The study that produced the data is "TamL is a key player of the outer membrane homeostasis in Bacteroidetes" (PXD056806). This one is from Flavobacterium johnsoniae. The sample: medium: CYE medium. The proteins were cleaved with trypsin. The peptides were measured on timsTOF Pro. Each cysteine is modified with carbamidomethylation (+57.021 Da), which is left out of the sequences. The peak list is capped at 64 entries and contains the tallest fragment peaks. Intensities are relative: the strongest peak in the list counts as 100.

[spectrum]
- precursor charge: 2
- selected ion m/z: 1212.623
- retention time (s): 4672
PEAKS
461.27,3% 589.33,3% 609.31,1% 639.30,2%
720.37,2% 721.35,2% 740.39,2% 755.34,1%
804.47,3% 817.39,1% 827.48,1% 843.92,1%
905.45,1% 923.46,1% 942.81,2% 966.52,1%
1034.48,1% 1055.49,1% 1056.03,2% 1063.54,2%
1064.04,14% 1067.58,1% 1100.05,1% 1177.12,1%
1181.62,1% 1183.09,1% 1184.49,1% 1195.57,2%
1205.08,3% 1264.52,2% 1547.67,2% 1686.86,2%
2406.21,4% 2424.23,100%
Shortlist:
1. AVGAPENVANFWTTYTLQNTVK, highly likely
Theoretical neutral mass: 2423.2121 Da
Cleavages seen: 8 of 21
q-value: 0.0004
Organism: Flavobacterium johnsoniae
Observed mass: 2423.231 Da
Identified fragments: 461.27 is y4; 589.33 is y5; 639.30 is b7; 720.37 is b8-H2O; 721.35 is b8-NH3; 843.92 is y14++; 905.45 is b10-H2O; 923.46 is b10; 966.52 is y8; 1063.54 is y18++; 1067.58 is y9; 1686.86 is y14; 2424.23 is parent